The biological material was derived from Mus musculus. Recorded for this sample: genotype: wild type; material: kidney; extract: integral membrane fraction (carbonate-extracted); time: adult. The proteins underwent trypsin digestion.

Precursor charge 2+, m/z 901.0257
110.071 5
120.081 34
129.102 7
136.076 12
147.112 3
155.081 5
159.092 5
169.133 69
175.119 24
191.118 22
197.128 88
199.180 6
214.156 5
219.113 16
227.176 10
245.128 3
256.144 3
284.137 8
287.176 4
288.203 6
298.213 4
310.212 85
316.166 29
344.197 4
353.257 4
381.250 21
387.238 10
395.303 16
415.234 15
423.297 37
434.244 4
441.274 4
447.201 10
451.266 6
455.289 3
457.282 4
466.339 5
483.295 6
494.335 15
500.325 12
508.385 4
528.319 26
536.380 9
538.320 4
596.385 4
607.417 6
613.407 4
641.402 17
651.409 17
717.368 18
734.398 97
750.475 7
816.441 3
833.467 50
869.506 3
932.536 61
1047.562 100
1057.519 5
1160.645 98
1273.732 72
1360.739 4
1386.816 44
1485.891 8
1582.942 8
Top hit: AFPVLLLDVVPWYLR
Conf.: near certain, 99%
PTMs: none
Formula: C91H137N19O19
Calculated monoisotopic mass: 1800.0338 Da
Error: +1.7 ppm
Share of listed intensity explained: 90%
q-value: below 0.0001
Order not shown by the fragments: A1-F2, P11-W12
Explained peaks: y1 = 175.12, y2 = 288.20, y3 = 451.27, y5 = 734.40, y6 = 833.47, y7 = 932.54, y8 = 1047.56, y9 = 1160.65, y10 = 1273.73, y11 = 1386.82, y12 = 1485.89, y13 = 1582.94, b2 = 219.11, b3 = 316.17, b4 = 415.23, b5 = 528.32, b6 = 641.40, b8 = 869.51, y3-NH3 = 434.24, y5-NH3 = 717.37, y6-NH3 = 816.44, a2 = 191.12, a4 = 387.24, a5 = 500.33, a6 = 613.41, int PV-CO = 169.13, int PV = 197.13, int LL-CO = 199.18, int LL = 227.18, int FP = 245.13, int PW-CO = 256.14, int PW = 284.14, int PVL = 310.21, int FPV = 344.20, int PVLL = 423.30, int LLDV = 441.27, int PWY = 447.20, int LLLD = 455.29, int FPVL = 457.28, int PVLLL = 536.38, int PVLLLD = 651.41, imm. F = 120.08, imm. Y = 136.08, imm. W = 159.09